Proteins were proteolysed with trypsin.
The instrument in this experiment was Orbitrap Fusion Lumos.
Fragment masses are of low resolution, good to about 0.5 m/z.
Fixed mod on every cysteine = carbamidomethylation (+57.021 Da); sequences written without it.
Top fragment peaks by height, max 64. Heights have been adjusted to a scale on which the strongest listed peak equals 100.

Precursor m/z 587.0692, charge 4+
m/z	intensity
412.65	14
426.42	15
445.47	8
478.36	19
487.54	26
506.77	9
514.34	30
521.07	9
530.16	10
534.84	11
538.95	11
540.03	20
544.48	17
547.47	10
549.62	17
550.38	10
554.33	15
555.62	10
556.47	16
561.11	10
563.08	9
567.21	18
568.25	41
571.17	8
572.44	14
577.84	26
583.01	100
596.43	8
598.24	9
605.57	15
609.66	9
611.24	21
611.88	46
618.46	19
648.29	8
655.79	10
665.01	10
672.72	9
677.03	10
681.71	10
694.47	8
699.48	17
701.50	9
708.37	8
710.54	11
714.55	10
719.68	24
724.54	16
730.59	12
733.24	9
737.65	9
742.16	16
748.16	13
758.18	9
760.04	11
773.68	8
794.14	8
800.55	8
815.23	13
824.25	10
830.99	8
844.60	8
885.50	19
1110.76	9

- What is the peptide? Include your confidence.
  * RIGRRPDQQQPQGEGKPIER [99%]

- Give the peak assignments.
  426.42 b7++; 514.34 y4; 554.33 b9++; 583.01 precursor-H2O++++; 618.46 b10++; 699.48 y6; 748.16 y13++; 824.25 b14++; 885.50 y8; 1110.76 y10

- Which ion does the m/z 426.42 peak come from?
  What appears at m/z 426.42 is b7++, namely the first 7 residues (RIGRRPD), charge 2+.

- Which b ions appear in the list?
  b7, b9, b10 and b14.